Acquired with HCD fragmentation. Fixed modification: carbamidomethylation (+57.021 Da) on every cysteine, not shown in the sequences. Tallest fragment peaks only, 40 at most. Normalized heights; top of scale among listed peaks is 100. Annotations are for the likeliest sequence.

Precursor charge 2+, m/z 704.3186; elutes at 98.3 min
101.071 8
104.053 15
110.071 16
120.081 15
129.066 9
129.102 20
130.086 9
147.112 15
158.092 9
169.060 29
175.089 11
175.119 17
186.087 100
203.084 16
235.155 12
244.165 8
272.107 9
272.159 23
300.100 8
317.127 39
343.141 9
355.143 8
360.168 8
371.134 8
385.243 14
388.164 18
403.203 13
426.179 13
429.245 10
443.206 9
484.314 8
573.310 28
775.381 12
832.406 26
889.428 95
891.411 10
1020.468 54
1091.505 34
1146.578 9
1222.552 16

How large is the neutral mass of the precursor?
1406.623 Da, the result of (m/z minus 1.00728) times 2.

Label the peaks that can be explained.
175.119 y1+; 403.203 y3+; 573.310 y5+; 775.381 y7+; 832.406 y8+; 889.428 y9+; 1020.468 y10+; 1091.505 y11+; 1222.552 y12+; 186.087 b2+; 317.127 b3+; 388.164 b4+; 169.060 b2-NH3+; 300.100 b3-NH3+; 371.134 b4-NH3+; 158.092 a2+; 360.168 a4+; 129.066 internal-GA; 175.089 internal-MA-CO; 203.084 internal-MA; 101.071 imm. Q; 104.053 imm. M

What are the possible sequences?
GQMAMGGAMGINNR [confident, 99%]